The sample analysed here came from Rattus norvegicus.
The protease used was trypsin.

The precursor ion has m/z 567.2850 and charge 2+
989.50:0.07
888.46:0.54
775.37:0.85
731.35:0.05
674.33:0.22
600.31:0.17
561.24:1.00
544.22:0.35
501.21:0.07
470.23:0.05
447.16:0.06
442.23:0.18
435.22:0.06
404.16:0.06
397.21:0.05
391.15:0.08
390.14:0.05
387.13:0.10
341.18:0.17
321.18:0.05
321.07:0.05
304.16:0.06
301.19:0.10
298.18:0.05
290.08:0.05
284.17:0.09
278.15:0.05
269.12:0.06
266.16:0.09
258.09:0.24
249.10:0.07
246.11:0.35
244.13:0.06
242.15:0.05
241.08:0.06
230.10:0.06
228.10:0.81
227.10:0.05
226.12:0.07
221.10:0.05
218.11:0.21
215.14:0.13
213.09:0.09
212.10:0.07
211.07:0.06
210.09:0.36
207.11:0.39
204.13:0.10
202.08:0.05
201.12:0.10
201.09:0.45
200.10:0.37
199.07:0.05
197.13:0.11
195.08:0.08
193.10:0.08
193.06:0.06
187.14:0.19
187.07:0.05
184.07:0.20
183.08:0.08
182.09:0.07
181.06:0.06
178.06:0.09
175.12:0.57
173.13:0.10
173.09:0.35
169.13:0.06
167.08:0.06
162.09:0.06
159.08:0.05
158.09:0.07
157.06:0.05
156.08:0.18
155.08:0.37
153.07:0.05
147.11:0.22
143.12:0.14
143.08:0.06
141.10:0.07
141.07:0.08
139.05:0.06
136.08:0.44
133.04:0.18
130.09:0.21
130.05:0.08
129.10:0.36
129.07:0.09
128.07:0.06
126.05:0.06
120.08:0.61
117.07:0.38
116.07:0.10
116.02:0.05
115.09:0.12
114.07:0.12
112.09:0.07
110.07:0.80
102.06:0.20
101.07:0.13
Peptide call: (+57.02)-STITIPC(+57.02)ER - highly likely, 85%
Modified residues: carbamidomethylation on the N-terminus and carbamidomethylation on C7; Calculated mass: 1132.5547 Da; Precursor error: +0.7 ppm; Cleavages seen: 7 of 8; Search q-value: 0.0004; Protein: Ig-like domain-containing protein (ENSRNOG00000065670, A0A8I6A668); Location: 16-24; Protein's organism: Rattus norvegicus; Measured neutral mass: 1132.555 Da; Order taken from the database: P6-C7
Ions assigned: 175.12 = y1 +R | 304.16 = y2 +E | 561.24 = y4 +PC(+57.02) | 674.33 = y5 +I | 775.37 = y6 +T | 888.46 = y7 +I | 989.50 = y8 +T | 246.11 = b2 +(+57.02)-ST | 158.09 = y1-NH3 | 447.16 = y3-NH3 | 544.22 = y4-NH3 | 228.10 = b2-H2O | 341.18 = b3-H2O | 442.23 = b4-H2O | 117.07 = a1 | 218.11 = a2 | 387.13 = internal PC(+57.02)E | 102.06 = immonium E | 112.09 = immonium R-NH3 | 133.04 = immonium C(cam)